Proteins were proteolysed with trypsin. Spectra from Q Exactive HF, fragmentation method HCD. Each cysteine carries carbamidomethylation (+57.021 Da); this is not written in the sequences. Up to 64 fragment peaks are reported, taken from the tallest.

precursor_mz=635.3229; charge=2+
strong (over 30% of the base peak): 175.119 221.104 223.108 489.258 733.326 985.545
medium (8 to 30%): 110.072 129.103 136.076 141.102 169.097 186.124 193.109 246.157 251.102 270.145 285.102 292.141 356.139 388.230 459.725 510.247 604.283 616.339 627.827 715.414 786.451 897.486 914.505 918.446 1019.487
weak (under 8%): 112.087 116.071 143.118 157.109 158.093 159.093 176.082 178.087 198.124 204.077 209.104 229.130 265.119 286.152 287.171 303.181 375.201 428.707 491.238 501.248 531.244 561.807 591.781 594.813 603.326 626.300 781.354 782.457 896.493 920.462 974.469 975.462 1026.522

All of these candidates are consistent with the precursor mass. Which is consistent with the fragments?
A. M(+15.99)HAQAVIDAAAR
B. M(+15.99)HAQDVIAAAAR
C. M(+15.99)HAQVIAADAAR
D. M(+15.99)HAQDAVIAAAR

A fits best.

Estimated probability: 99%
What each peak is:
175.119 y1+ +R
246.157 y2+ +A
388.230 y4+ +AA
616.339 y6+ +ID
715.414 y7+ +V
786.451 y8+ +A
914.505 y9+ +Q
985.545 y10+ +A
561.807 y11++ +H
285.102 b2+ +M(+15.99)H
356.139 b3+ +A
157.109 y1-H2O+
158.093 y1-NH3+
229.130 y2-NH3+
896.493 y9-H2O+
897.486 y9-NH3+
221.104 b2-CH4SO+
292.141 b3-CH4SO+
491.238 b5-CH4SO+
603.326 parent-CH4SO++
110.072 imm. H
112.087 imm. R-NH3